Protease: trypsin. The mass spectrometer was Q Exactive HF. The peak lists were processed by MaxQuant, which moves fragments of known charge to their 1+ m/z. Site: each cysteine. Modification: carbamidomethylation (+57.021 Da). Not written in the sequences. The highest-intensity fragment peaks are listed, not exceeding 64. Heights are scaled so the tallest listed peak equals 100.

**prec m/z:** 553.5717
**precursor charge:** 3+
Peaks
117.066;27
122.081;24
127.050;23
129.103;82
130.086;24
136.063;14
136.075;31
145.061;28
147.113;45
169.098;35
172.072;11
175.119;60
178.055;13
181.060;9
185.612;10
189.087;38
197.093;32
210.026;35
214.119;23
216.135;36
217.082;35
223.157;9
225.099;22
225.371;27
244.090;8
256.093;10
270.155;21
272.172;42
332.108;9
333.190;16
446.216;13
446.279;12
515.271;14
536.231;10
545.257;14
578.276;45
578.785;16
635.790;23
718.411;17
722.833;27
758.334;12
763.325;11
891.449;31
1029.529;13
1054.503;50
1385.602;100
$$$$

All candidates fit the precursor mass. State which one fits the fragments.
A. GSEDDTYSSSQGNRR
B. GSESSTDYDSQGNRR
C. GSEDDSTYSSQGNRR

A
Matched b and y ions stand at 8 for A, 3 for B and 5 for C.

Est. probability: 0.99
Fragment annotation: 117.066 = a2+; 127.050 = b2-H2O+; 136.075 = immonium Y; 145.061 = b2+; 175.119 = y1+; 256.093 = b3-H2O+; 332.108 = internal-SED; 446.216 = y8++; 578.276 = y10++; 635.790 = y11++; 891.449 = y8+; 1054.503 = y9+; 1385.602 = y12+